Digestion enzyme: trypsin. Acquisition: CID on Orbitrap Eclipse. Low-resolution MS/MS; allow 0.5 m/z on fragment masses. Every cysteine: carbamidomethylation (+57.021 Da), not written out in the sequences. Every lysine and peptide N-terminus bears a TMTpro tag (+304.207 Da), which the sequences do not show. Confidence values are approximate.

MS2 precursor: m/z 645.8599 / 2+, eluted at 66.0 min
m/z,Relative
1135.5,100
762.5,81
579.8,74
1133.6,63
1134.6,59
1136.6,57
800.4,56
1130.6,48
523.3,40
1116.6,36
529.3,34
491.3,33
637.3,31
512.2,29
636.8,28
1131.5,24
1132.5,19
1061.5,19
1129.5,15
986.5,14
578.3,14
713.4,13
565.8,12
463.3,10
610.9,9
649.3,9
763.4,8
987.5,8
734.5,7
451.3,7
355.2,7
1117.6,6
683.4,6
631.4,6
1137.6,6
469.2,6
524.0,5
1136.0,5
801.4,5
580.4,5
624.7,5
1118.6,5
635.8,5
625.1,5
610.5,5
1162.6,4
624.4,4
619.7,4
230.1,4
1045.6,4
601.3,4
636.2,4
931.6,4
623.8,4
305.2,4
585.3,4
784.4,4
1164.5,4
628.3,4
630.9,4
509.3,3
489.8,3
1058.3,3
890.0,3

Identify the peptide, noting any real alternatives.
WSALPGAER
Confidence: confident, 99%

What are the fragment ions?
a1	463.3
b1	491.3
y5-NH3	512.2
y5	529.3
b2	578.3
y6-H2O	624.4
b3-H2O	631.4
p-H2O^2	637.3
b3	649.3
y7	713.4
a4	734.5
b4	762.5
b4 13C	763.4
y8	800.4
y8 13C	801.4
b8	1116.6
b8 13C	1117.6

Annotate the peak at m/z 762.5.
Assignment for m/z 762.5: b4, i.e. the first 4 residues (WSAL), charge 1+.

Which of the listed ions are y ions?
y5, y7 and y8.

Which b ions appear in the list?
b1, b2, b3, b4 and b8.

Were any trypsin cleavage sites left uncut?
Zero missed sites.